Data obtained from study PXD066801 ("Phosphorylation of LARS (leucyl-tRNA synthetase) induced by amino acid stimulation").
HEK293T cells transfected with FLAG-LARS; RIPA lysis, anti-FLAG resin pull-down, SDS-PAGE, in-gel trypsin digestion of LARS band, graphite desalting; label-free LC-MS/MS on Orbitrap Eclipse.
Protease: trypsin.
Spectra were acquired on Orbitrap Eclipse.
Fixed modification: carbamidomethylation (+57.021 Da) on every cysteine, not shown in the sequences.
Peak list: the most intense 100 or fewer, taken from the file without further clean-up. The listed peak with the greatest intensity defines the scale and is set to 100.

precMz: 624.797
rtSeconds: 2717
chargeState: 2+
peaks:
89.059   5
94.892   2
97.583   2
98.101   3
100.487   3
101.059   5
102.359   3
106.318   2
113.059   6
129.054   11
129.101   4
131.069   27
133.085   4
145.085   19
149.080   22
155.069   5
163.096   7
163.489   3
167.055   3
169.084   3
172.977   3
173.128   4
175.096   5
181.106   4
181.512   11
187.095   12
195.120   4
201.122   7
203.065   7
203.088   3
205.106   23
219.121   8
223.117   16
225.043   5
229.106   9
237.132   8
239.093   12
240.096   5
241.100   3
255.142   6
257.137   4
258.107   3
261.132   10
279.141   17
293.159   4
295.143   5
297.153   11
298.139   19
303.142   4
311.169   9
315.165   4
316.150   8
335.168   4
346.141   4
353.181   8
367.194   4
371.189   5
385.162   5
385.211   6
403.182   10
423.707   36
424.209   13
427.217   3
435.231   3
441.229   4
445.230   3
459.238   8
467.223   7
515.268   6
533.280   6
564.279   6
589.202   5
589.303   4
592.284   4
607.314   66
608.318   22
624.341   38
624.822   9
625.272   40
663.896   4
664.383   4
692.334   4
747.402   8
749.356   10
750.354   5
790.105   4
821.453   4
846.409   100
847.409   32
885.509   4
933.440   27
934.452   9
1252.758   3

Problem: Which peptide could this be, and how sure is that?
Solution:
1. DSLSPGQERPY, 0.99

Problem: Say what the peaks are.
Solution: y7 (846.409), y7^2 (423.707), y7 13C (847.409), y8 (933.440), b3-18 (298.139), y7^2 13C (424.209), y6 (749.356), b4 (403.182), y8 13C (934.452), b3 (316.150), b2 (203.065), y8^2 (467.223), y4 (564.279), y6 13C (750.354), y5 (692.334), y3 (435.231)

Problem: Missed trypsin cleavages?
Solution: None present.

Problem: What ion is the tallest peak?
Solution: At m/z 846.409: y7, corresponding to the last 7 residues (PGQERPY), charge 1+.

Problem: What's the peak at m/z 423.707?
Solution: m/z 423.707 = y7^2; the last 7 residues (PGQERPY), charge 2+.